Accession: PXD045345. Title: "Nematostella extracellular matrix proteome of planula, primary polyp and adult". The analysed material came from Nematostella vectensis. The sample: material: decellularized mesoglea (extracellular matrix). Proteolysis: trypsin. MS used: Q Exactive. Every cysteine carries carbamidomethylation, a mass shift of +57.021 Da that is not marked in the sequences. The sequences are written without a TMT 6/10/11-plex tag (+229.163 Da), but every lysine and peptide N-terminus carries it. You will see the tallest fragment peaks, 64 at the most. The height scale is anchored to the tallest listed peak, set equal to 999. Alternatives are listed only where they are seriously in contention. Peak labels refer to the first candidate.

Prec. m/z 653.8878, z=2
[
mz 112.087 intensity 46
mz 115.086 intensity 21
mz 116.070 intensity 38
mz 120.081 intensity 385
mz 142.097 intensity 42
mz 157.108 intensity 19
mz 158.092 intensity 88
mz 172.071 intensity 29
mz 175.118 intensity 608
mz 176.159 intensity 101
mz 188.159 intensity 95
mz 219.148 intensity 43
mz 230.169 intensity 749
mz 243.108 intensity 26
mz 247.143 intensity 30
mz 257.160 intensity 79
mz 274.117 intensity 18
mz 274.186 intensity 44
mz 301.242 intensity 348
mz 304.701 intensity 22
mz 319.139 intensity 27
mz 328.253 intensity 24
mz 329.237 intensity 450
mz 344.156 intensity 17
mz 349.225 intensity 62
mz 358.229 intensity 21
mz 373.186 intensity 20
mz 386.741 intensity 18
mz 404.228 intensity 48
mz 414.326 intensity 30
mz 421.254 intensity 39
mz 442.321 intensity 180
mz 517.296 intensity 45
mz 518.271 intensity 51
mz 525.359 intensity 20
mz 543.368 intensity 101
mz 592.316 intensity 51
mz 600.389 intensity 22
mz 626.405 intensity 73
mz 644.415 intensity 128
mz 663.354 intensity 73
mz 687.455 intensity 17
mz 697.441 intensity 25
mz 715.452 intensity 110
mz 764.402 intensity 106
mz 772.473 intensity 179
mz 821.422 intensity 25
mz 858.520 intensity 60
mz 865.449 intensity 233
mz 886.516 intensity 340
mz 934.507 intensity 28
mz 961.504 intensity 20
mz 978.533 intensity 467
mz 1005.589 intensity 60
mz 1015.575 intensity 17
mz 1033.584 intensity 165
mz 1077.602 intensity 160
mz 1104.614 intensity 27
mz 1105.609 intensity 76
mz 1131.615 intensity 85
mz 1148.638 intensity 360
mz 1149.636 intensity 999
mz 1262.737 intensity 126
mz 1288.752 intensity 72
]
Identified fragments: 175.12: y1 +R, 274.19: y2 +V, 421.25: y3 +F, 592.32: y5 +GN, 663.35: y6 +A, 764.40: y7 +T, 865.45: y8 +T, 978.53: y9 +L, 329.24: b1 +V, 442.32: b2 +L, 543.37: b3 +T, 644.42: b4 +T, 715.45: b5 +A, 772.47: b6 +G, 886.52: b7 +N, 1033.58: b8 +F, 157.11: y1-H2O, 158.09: y1-NH3, 257.16: y2-NH3, 404.23: y3-NH3, 518.27: y4-NH3, 961.50: y9-NH3, 525.36: b3-H2O, 626.41: b4-H2O, 697.44: b5-H2O, 1015.58: b8-H2O, 301.24: a1, 414.33: a2, 687.46: a5, 858.52: a7, 1005.59: a8, 172.07: int. GN, 219.15: int. FV-CO, 243.11: int. AGN, 247.14: int. FV, 319.14: int. GNF, 344.16: int. TAGN, 112.09: Imm-R-NH3, 120.08: Imm-F, 230.17: intact tag
Proposed peptide: VLTTAGNFVR
ID confidence: 0.99
Mods: only the fixed ones
Molecular formula: C56[13C]4H100N15[15N]O16
Precursor mass error: +0.2 ppm
Bonds covered: 9 of 9
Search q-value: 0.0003
From protein: Clathrin/coatomer adaptor adaptin-like N-terminal domain-containing protein (NEMVEDRAFT_v1g102295, A7S2T7)
Residues: 425-434
Species: Nematostella vectensis
Measured neutral mass: 1305.761 Da
Order not fixed by the main ion series: none